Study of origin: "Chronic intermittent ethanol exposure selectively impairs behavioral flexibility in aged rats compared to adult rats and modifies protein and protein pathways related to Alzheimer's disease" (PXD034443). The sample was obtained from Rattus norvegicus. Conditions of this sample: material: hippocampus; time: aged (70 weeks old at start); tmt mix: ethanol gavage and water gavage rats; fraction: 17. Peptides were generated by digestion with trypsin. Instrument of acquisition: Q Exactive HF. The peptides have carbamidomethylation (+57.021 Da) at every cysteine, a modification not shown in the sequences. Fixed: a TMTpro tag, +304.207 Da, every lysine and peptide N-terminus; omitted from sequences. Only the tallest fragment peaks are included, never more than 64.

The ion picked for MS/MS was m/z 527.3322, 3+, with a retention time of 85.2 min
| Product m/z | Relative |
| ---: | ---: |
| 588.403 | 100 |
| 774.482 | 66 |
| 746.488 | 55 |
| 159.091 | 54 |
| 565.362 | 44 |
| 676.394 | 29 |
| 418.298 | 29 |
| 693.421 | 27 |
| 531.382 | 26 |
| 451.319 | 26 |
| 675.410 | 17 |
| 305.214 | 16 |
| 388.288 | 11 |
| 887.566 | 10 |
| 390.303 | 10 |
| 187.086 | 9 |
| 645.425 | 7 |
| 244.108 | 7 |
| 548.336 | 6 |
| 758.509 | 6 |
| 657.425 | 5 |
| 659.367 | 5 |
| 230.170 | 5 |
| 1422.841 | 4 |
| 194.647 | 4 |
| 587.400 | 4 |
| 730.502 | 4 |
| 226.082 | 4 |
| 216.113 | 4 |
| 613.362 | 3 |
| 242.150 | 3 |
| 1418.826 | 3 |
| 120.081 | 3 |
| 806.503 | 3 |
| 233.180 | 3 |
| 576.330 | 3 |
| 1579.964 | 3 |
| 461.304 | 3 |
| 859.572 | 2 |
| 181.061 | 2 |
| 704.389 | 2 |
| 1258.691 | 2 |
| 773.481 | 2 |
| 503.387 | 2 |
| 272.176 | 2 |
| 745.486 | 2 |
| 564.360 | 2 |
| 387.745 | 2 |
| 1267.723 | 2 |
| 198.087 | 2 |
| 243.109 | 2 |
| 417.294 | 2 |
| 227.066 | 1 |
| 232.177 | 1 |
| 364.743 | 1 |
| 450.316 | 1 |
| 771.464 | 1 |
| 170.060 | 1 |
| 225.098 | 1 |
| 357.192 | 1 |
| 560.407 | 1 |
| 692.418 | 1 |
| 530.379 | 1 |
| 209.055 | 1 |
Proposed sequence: LLGWIQNK 99%
Calculated mass: 1578.9743 Da
Precursor mass error: +0.3 ppm
Matched intensity: 81%
Bonds covered: 7 of 7
Order taken from the database: none
Ion assignments: 159.091 (Imm-W) | 216.113 (int(GW-CO)) | 242.150 (int(IQ)) | 243.109 (int(QN)) | 244.108 (int(GW)) | 305.214 (cleaved tag) | 357.192 (int(LGW)) | 390.303 (a1+) | 418.298 (b1+) | 451.319 (y1+) | 503.387 (a2+) | 531.382 (b2+) | 548.336 (y2-NH3+) | 560.407 (a3+) | 565.362 (y2+) | 588.403 (b3+) | 675.410 (y3-H2O+) | 676.394 (y3-NH3+) | 693.421 (y3+) | 746.488 (a4+) | 774.482 (b4+) | 806.503 (y4+) | 859.572 (a5+) | 887.566 (b5+)